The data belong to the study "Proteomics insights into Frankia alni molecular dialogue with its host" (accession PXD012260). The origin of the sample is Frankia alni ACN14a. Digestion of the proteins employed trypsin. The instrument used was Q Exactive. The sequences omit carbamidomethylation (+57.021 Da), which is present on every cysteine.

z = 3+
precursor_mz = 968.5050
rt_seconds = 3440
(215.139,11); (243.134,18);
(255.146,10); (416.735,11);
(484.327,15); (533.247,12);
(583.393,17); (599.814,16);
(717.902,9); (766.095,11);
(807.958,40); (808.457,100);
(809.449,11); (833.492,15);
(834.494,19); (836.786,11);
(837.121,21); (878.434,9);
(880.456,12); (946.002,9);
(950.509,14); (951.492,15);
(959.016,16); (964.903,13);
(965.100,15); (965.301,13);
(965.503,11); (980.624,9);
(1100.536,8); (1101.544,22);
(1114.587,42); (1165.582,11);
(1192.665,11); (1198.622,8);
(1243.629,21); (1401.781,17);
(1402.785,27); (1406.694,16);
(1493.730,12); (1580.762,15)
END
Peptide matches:
1. LVDDQKVFALAGVTAFNYAGAQYINSK | 0.60
Precursor neutral mass: 2902.493 Da
Ions assigned:
* 880.456 = y8
* 951.492 = y9
Further peaks fit a co-eluting peptide: ELLSSYEFPGDDVPVIR (2+, m/z 968.49): b2 243.134, y4 484.327, y5 583.393, y10 1114.587, y11 1243.629, y12 1406.694, y13 1493.730, y14 1580.762